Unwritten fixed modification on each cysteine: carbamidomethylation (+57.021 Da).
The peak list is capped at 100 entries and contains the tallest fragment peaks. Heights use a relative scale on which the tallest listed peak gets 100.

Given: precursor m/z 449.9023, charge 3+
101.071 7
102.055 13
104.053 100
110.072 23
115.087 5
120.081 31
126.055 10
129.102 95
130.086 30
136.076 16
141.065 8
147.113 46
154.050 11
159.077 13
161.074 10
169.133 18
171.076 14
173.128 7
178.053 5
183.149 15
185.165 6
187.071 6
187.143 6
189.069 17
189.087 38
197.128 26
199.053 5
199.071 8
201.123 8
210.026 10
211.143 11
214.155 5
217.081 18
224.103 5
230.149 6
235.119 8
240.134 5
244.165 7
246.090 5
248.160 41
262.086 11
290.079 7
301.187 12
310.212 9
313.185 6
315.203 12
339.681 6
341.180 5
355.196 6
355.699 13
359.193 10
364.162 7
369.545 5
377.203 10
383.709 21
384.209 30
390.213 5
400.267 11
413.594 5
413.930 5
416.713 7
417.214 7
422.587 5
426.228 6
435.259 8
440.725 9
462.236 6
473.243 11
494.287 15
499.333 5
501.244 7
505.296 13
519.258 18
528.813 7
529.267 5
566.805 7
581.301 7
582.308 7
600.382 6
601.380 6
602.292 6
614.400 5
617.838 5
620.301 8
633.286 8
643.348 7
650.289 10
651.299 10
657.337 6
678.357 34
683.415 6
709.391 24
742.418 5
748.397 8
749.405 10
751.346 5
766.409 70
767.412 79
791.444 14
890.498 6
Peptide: SEGSPVLPHEPAK (99%)
Chemical formula: C59H94N16O20
Error: +1.5 ppm
Protein match: TRAF2 and NCK-interacting protein kinase (TNIK, Q9UKE5)
Species: Homo sapiens
Precursor neutral mass: 1346.685 Da
Interpreted peaks:
102.055	imm. E
110.072	imm. H
129.102	y1-H2O+
130.086	y1-NH3+
147.113	y1+
189.087	a2+
199.071	b2-H2O+
201.123	y2-NH3+
217.081	b2+
315.203	y3+
339.681	y6++
426.228	y4-H2O+
494.287	y9++
581.301	y5+
678.357	y6+
791.444	y7+
890.498	y8+

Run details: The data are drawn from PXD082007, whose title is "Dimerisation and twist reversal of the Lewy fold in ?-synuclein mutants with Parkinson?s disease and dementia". The specimen is from Homo sapiens. Conditions of this sample: material: brain; extract: sarkosyl-insoluble fraction; clinical group: Parkinson's disease; method: label-free LC-MS/MS, Q Exactive Plus. For digestion, trypsin was used. The fragments were produced by HCD.